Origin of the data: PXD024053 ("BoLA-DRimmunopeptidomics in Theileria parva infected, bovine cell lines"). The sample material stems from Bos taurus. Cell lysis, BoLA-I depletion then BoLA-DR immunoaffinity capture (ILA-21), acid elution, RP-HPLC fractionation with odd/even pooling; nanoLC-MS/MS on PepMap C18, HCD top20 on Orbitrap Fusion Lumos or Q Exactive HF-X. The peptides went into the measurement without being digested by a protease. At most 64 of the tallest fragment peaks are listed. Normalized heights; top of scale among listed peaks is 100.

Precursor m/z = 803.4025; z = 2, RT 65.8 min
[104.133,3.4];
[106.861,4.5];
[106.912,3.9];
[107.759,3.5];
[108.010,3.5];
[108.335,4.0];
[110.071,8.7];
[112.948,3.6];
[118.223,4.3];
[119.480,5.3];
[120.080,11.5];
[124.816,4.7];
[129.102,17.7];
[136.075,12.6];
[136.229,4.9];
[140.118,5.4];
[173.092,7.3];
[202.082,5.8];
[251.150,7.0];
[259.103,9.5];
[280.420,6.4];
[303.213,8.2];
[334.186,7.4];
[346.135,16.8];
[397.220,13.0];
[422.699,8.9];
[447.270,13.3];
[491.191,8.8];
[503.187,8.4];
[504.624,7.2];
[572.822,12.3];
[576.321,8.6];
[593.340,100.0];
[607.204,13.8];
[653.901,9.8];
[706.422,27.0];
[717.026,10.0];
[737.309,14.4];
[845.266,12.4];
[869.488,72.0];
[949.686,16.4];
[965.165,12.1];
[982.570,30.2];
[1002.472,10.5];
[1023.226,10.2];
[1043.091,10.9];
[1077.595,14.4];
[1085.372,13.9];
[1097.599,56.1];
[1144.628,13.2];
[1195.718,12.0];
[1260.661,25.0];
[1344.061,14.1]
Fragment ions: y3 +HIQ 397.220 | y5 +PV 593.340 | y6 +I 706.422 | y7 +Y 869.488 | y8 +I 982.570 | y9 +D 1097.599 | y10 +Y 1260.661 | b3 +SGN 259.103 | b4 +S 346.135 | b7 +YDI 737.309 | b5-H2O 491.191 | b6-NH3 607.204 | internal-NS 202.082 | internal-HI 251.150 | internal-PVH 334.186 | internal-IPVH 447.270 | Imm-H 110.071 | Imm-Y 136.075
Ranked matches:
- SGNSYDIYIPVHIQ	almost certain, 99%
PTMs: none
Molecular formula: C73H108N18O23
Theoretical neutral mass: 1604.7835 Da
Precursor mass error: +4.3 ppm
Cleavages seen: 8 of 13
Protein's organism: Bos taurus
Stretches of unproven order: S1-N3, P10-V11, H12-Q14